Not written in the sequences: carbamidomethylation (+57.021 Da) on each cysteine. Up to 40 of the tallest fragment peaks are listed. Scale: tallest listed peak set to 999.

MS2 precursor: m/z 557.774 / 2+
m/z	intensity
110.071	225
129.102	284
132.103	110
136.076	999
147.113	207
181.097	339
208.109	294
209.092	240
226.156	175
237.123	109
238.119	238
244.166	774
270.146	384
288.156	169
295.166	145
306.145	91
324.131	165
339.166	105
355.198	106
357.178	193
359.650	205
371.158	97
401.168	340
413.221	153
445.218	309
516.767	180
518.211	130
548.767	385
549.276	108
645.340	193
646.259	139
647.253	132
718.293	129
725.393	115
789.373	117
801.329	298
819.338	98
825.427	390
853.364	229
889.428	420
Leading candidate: QPPM[Oxidation]CLQPK
Est. probability: 99%
PTMs: oxidation on M4
Monoisotopic mass: 1113.5311 Da
Explained intensity: 46%
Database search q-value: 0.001
Source protein: Uncharacterized protein ces2b (ces2b, A0A8M9PZ17)
Organism: Danio rerio
Order not fixed by the main ion series: Q1-P2, P3-M4, C5-Q7
Assignments: [(129.10, "y1-H2O"), (147.11, "y1"), (208.11, "b2-H2O"), (209.09, "b2-NH3"), (226.16, "y2-H2O"), (244.17, "y2"), (306.15, "b3-NH3"), (355.20, "y3-NH3"), (413.22, "y7-CH4SO++"), (445.22, "y7++"), (518.21, "internal PM[Oxidation]CL"), (548.77, "precursor-H2O++"), (645.34, "y5"), (825.43, "y7-CH4SO"), (853.36, "b7-H2O"), (889.43, "y7")]

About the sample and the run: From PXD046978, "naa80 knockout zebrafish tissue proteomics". Taxon: Danio rerio. The sample: material: gut; genotype: wild type. Proteins were cut into peptides with trypsin. Instrument used: Orbitrap Exploris 480. Fragmentation used: HCD.